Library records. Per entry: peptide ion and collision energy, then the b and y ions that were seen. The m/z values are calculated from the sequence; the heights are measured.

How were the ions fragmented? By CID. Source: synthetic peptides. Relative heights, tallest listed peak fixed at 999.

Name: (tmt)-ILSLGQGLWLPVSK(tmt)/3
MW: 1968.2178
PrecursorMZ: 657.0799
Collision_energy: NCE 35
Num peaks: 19
330.218 394 y4^2
343.254 105 b1
376.276 447 y1
386.760 105 y5^2
456.338 263 b2
463.308 526 y2
479.800 53 y6^2
543.370 999 b3
562.376 184 y3
564.853 26 y8^2
628.882 789 y9^2
772.513 158 y5
841.534 53 b6
898.556 79 b7
958.592 79 y6
1011.640 237 b8
1071.676 26 y7
1197.719 79 b9
1310.803 184 b10

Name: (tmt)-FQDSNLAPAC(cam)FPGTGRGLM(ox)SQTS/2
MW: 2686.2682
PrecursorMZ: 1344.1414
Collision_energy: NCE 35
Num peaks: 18
620.324 599 b3
821.399 200 b5
934.483 400 b6
1005.520 999 b7
1060.033 133 b18^2
1102.573 67 b8
1133.551 67 b19^2
1173.610 200 b9
1177.067 67 b20^2
1207.574 266 y12
1241.096 133 b21^2
1291.620 400 b22^2
1480.709 333 b11
1514.673 67 y14
1682.762 932 y16
1735.831 67 b14
1753.800 266 y17
1866.884 67 y18

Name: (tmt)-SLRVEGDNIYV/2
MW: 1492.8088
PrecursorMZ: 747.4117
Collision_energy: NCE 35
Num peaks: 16
281.150 30 y2
317.202 10 b1
407.753 60 b5^2
430.286 10 b2
493.777 649 b7^2
550.799 350 b8^2
586.387 20 b3
589.314 30 y10^2
607.341 410 b9^2
680.325 40 y6
685.456 20 b4
688.872 999 b10^2
814.498 60 b5
986.547 50 b7
1100.590 60 b8
1213.674 120 b9

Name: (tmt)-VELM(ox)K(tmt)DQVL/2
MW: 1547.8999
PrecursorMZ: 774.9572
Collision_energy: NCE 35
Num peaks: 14
329.239 60 b1
458.281 130 b2
538.333 30 b5^2
571.365 80 b3
595.846 909 b6^2
610.842 10 y8^2
659.876 290 b7^2
709.410 999 b8^2
718.401 170 b4
831.514 30 y5
978.549 30 y6
1091.633 80 y7
1190.686 20 b6
1220.676 70 y8

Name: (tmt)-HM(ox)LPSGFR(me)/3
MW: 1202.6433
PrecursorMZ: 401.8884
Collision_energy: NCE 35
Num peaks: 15
184.118 20 b1^2
189.135 10 y1
257.636 749 b2^2
289.158 889 y5^2
314.178 709 b3^2
345.700 40 y6^2
362.704 30 b4^2
367.229 180 b1
393.224 60 y3
419.218 40 y7^2
480.257 150 y4
514.265 190 b2
577.309 999 y5
627.349 340 b3
690.393 30 y6

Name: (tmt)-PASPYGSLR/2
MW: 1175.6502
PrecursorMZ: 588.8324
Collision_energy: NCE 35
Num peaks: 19
175.119 230 y1
216.632 20 y4^2
288.203 60 y2
327.223 20 b1
346.690 10 y6^2
375.235 50 y3
398.260 579 b2
425.725 10 y8^2
432.257 100 y4
485.292 999 b3
582.345 40 b4
595.320 30 y5
692.373 949 y6
745.408 490 b5
779.405 629 y7
802.430 420 b6
850.442 340 y8
889.462 879 b7
1002.546 629 b8

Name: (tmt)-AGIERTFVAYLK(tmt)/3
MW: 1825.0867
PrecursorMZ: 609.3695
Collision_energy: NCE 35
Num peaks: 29
301.207 93 b1
326.715 40 y3^2
358.229 53 b2
376.276 706 y1
378.732 453 b5^2
411.768 386 y5^2
429.256 120 b6^2
471.313 293 b3
485.302 320 y6^2
489.360 799 y2
502.790 226 b7^2
552.324 386 b8^2
587.843 666 b9^2
613.877 67 y8^2
652.423 826 y3
669.374 813 b10^2
678.398 120 y9^2
723.460 999 y4
725.916 400 b11^2
734.940 360 y10^2
763.451 613 y11^2
822.529 413 y5
969.597 133 y6
1004.573 40 b7
1070.645 173 y7
1103.641 27 b8
1174.678 40 b9
1337.741 40 b10
1450.826 40 b11

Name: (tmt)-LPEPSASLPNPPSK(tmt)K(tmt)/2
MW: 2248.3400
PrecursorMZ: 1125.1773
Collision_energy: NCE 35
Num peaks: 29
343.254 90 b1
376.276 30 y1
569.350 200 b3
613.387 120 y7^2
666.402 10 b4
669.929 10 y8^2
713.445 10 y9^2
733.534 40 y2
753.434 60 b5
820.566 60 y3
824.472 70 b6
841.006 280 y12^2
911.504 180 b7
917.618 110 y4
937.543 100 b14^2
954.054 549 y14^2
1014.671 999 y5
1024.588 350 b8
1128.714 20 y6
1225.767 899 y7
1235.683 410 b10
1332.736 30 b11
1338.851 90 y8
1425.883 90 y9
1496.920 50 y10
1583.952 10 y11
1681.005 230 y12
1874.079 20 b14
1907.100 220 y14

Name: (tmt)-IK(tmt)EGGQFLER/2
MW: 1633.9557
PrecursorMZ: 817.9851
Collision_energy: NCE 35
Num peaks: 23
304.162 18 y2
343.254 127 b1
417.246 54 y3
472.302 54 b5^2
536.332 345 b6^2
564.314 127 y4
609.866 636 b7^2
646.862 236 y9^2
666.408 745 b8^2
692.373 54 y5
700.512 418 b2
730.929 999 b9^2
749.394 109 y6
806.416 854 y7
829.555 618 b3
886.576 109 b4
935.458 363 y8
943.598 109 b5
1071.656 218 b6
1218.725 164 b7
1292.716 436 y9
1331.809 164 b8
1460.851 944 b9

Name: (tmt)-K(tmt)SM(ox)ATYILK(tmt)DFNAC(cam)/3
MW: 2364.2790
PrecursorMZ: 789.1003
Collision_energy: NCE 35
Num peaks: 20
446.770 111 b4^2
497.294 222 b5^2
578.825 888 b6^2
587.428 222 b1
626.224 222 y5
635.367 999 b7^2
674.460 222 b2
691.910 555 b8^2
737.384 222 y10^2
772.903 111 y11^2
870.538 888 b9^2
928.052 666 b10^2
983.482 888 y6
993.580 111 b5
1001.586 444 b11^2
1058.608 555 b12^2
1094.126 444 b13^2
1096.566 999 y7
1209.650 333 y8
1372.713 111 y9

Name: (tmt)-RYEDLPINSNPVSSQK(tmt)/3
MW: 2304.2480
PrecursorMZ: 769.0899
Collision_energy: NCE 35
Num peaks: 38
339.692 60 b3^2
376.276 200 y1
386.271 20 b1
397.206 430 b4^2
437.763 260 y6^2
453.748 60 b5^2
494.785 30 y7^2
502.274 140 b6^2
504.334 160 y2
549.335 20 b2
558.816 90 b7^2
591.366 350 y3
595.322 10 y9^2
615.838 160 b8^2
651.864 30 y10^2
659.354 140 b9^2
678.398 959 y4
700.391 130 y11^2
716.375 819 b10^2
756.933 50 y12^2
777.467 150 y5
793.404 360 b4
814.436 380 b12^2
857.952 190 b13^2
874.520 999 y6
878.968 30 y14^2
901.468 90 b14^2
906.488 260 b5
965.497 150 b15^2
988.562 100 y7
1075.594 170 y8
1116.625 110 b7
1189.637 60 y9
1230.668 60 b8
1317.700 40 b9
1399.774 30 y11
1431.743 160 b10
1512.858 70 y12

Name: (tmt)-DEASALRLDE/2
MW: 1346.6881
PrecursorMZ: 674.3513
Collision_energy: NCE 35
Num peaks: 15
345.197 100 b1
474.240 90 b2
486.769 150 b7^2
532.273 10 y4
543.311 40 b8^2
545.277 30 b3
600.825 999 b9^2
632.309 60 b4
645.357 30 y5
703.346 110 b5
716.394 20 y6
803.426 40 y7
816.430 70 b6
874.463 90 y8
1003.505 80 y9